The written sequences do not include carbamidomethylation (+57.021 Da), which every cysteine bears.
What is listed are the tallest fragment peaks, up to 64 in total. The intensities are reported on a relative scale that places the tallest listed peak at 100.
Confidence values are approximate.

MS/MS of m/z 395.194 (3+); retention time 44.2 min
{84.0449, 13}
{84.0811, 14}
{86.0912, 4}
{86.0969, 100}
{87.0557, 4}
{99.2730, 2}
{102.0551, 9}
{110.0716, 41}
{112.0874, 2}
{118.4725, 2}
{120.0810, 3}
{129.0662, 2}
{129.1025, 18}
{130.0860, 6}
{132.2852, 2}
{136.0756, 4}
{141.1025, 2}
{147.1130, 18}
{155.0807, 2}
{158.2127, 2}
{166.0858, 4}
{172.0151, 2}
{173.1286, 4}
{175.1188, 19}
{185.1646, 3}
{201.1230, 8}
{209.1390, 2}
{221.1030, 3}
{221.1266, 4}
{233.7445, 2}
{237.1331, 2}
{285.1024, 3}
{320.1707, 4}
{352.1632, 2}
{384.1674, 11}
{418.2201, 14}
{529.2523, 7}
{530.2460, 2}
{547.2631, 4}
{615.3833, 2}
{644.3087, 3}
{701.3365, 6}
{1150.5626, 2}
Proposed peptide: VM(+15.99)HVGPEGWR - confident, 99%
Chemical formula: C52H78N16O14S | Calculated mass: 1182.5604 Da | Matched intensity: 37% | Bond coverage: 6 of 9 | Precursor neutral mass: 1182.560 Da | Order taken from the database: V1-H3, G8-W9
Annotated peaks: 84.04 -> imm(E-H2O), 102.06 -> imm(E), 110.07 -> imm(H), 112.09 -> imm(R-NH3), 175.12 -> y1, 320.17 -> b3-CH4SO, 384.17 -> b3, 418.22 -> y3, 529.25 -> y4-H2O, 547.26 -> y4, 644.31 -> y5, 701.34 -> y6

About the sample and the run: This sample is of Taeniopygia guttata origin. For digestion, trypsin was used. The instrument was Q Exactive, and the fragmentation method was HCD.